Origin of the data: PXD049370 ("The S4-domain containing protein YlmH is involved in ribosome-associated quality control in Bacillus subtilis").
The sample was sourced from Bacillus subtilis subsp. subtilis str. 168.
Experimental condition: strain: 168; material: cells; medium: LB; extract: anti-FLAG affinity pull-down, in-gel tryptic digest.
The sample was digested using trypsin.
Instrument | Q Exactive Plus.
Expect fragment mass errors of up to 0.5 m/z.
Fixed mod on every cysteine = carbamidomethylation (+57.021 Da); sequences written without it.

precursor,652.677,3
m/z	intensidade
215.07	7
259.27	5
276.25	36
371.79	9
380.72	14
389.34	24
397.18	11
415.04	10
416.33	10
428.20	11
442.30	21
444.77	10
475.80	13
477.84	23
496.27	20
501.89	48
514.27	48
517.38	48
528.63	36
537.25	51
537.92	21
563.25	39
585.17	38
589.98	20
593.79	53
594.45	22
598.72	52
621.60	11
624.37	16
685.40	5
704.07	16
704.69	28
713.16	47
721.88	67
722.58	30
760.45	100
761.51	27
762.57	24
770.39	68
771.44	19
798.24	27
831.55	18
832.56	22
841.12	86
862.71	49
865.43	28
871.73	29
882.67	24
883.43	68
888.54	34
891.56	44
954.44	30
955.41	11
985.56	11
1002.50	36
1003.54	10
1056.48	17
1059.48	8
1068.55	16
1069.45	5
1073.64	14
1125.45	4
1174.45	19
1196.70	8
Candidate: ITEAVQQIANGAQDQITR
Est. probability: 0.99
Modified residues: none
Calculated monoisotopic mass: 1955.0072 Da
Cleavages seen: 13 of 17
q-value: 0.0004
Protein: Methyl-accepting chemotaxis protein TlpC (tlpC, P39209)
Fragment assignments:
- 215.07: b2
- 276.25: y2
- 380.72: y6^2
- 389.34: y3
- 397.18: b4-H2O
- 415.04: b4
- 416.33: y7^2
- 444.77: y8^2
- 477.84: b9^2
- 496.27: b5-H2O
- 501.89: y9^2
- 514.27: b5
- 517.38: y4
- 537.25: y10^2
- 563.25: b11^2
- 589.98: b12-H2O^2
- 593.79: y11^2
- 598.72: b12^2
- 624.37: b6-H2O
- 721.88: y13^2
- 760.45: y6
- 761.51: y6 13C
- 770.39: b7
- 831.55: y7
- 841.12: b16^2
- 865.43: b8-H2O
- 871.73: y16^2
- 882.67: b17-H2O^2
- 883.43: b8
- 888.54: y8
- 891.56: b17^2
- 954.44: b9
- 955.41: b9 13C
- 1002.50: y9
- 1003.54: y9 13C
- 1068.55: b10
- 1069.45: b10 13C
- 1073.64: y10
- 1125.45: b11
- 1196.70: b12